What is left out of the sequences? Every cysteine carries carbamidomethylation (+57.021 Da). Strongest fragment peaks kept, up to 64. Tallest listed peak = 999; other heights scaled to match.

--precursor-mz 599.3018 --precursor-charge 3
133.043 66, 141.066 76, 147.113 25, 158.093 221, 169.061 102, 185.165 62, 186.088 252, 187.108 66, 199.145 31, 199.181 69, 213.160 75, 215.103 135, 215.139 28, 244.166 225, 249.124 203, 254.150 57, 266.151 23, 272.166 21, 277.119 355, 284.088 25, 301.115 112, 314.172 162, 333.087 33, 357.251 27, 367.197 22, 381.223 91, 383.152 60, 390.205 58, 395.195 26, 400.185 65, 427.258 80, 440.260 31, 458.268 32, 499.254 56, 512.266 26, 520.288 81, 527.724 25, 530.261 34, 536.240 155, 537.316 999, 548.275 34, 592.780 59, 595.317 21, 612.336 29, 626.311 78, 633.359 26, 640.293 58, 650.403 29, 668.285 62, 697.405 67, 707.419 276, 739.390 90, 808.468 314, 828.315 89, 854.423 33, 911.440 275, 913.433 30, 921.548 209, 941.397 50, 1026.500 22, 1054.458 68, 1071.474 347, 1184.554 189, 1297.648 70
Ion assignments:
1071.474: y9
707.419: b7-H2O
911.440: y8
186.088: b2
244.166: y2
158.093: a2
1184.554: y10
314.172: internal DVV
536.240: y9²⁺
215.103: internal DV
301.115: b3
169.061: b2-NH3
381.223: y3
739.390: y6
427.258: internal DVVL
626.311: y5
213.160: internal VL
1297.648: y11
1054.458: y9-NH3
187.108: internal DV-CO
133.043: imm(C(cam))
400.185: b4
185.165: internal VL-CO
383.152: b4-NH3
592.780: y10²⁺
499.254: b5
854.423: y7
333.087: internal CGD
199.145: internal VV
612.336: b6
512.266: y4
284.088: b3-NH3
527.724: y9-NH3²⁺
147.113: y1
595.317: b6-NH3
ID: NADVVLLCGDLNMHPK (99%)
Modifications: only the fixed ones
Formula: C76H126N22O24S2
Precursor error: +4.4 ppm
Intensity explained: 54%
Bond coverage: 14 of 15
Protein match: Sphingomyelin phosphodiesterase 2 (Smpd2, O70572)
Species: Mus musculus
Measured neutral mass: 1794.884 Da

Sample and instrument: Derived from Mus musculus. Sample conditions: strain: F9; tumor type: teratocarcinoma; extract: membrane-enriched fraction. Proteolysis: trypsin. Instrument: Q Exactive, HCD.